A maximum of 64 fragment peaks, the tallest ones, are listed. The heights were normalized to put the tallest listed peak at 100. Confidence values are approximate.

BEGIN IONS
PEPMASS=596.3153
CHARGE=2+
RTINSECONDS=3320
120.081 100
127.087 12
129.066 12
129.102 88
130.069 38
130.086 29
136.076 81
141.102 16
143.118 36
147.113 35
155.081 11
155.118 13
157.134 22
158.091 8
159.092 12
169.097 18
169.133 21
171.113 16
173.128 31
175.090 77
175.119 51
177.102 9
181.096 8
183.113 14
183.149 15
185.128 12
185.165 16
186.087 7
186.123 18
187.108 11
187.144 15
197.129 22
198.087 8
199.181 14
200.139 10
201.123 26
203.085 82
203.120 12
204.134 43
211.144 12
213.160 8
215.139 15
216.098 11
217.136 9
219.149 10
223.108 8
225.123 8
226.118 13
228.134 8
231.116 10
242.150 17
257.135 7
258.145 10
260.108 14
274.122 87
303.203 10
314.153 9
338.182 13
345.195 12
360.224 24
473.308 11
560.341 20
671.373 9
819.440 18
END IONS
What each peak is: 147.113 = y1+, 204.134 = y2+, 303.203 = y3+, 360.224 = y4+, 473.308 = y5+, 560.341 = y6+, 819.440 = y8+, 203.085 = b2+, 274.122 = b3+, 129.102 = y1-H2O+, 130.086 = y1-NH3+, 186.123 = y2-H2O+, 187.108 = y2-NH3+, 671.373 = y7-NH3+, 175.090 = a2+, 242.150 = int AAV, 258.145 = int SLG
Top hit: MAAVMQSLGVGK
Posterior probability: 99%
Calculated mass: 1190.6152 Da
Error: +0.8 ppm
Matched intensity: 41%
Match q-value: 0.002
From protein: Propionate--CoA ligase (ACCUM_1856, A0A5S4ES13)
Precursor neutral mass: 1190.616 Da
Order not shown by the fragments: M1-A2, M5-Q6

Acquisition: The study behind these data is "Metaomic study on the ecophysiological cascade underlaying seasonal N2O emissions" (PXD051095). Enzyme used for proteolysis: trypsin. Data were collected with HCD fragmentation on Q Exactive Plus.